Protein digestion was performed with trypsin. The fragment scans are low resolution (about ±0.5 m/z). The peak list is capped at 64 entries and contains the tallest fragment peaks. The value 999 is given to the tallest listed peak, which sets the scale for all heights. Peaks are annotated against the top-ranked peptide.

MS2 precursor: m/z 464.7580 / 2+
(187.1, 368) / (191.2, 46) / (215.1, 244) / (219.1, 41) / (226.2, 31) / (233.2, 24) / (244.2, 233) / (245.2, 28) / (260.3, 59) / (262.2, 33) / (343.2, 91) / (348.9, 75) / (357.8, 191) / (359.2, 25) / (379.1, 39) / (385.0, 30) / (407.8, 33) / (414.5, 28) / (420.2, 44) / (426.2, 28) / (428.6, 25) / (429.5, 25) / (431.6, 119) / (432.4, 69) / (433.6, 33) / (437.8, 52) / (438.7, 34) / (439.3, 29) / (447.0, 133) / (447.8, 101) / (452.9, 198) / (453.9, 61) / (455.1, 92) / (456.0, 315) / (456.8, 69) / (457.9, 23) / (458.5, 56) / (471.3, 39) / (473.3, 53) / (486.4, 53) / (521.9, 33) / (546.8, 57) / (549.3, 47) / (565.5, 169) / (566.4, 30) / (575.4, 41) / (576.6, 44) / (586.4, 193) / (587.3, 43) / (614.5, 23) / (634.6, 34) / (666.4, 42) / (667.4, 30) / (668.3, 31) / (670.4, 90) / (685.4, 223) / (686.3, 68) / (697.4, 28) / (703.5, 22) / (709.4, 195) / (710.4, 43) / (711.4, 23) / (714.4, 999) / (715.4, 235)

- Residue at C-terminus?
  Residue: lysine (K).

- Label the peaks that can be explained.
  y2+ at 244.2, y3+ at 359.2, y4+ at 473.3, y5+ at 586.4, y6+ at 714.4, y6++ at 357.8, b2+ at 215.1, b3+ at 343.2, b6+ at 685.4, y2-H2O+ at 226.2, y6-NH3+ at 697.4, b4-NH3+ at 439.3, b6-NH3+ at 668.3, a2+ at 187.1, precursor-H2O++ at 456.0, y5+ isotope at 587.3, b6+ isotope at 686.3, y6+ isotope at 715.4

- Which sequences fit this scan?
  - TIQLNDPK [confident]

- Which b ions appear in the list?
  b2, b3 and b6.

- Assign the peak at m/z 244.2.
  The peak at m/z 244.2 is y2+: the last 2 residues (PK), charge 1+.

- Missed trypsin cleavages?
  Missed sites: 0.